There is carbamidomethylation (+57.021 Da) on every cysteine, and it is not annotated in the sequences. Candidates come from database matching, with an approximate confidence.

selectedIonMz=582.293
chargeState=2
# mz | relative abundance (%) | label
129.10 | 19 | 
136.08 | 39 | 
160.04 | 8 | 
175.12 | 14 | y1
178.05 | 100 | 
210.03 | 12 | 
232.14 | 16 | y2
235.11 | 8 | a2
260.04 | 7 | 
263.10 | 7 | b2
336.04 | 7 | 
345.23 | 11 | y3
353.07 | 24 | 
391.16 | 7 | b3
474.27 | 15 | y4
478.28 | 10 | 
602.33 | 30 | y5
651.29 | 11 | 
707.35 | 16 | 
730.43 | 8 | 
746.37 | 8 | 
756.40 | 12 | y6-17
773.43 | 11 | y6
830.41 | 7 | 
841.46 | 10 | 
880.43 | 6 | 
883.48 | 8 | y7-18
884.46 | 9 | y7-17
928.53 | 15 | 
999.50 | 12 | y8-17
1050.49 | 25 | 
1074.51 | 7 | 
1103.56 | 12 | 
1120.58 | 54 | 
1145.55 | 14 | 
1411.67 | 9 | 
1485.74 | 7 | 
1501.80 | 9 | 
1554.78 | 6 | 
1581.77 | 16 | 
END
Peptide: FDQK(carb)QELGR, probability 90%
Mods: carbamylation on K4 | Formula: C49H78N16O17 | Matched intensity: 25% | Cleavages seen: 7 of 8 | Protein's organism: Homo sapiens | Neutral mass: 1162.571 Da

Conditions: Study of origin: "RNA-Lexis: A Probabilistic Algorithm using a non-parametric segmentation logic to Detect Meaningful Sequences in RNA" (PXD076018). The sample is from Homo sapiens. The sample was digested using trypsin. Acquisition instrument: Orbitrap Exploris 480. Where isotope peaks gave a fragment's charge, it was converted to its singly charged m/z.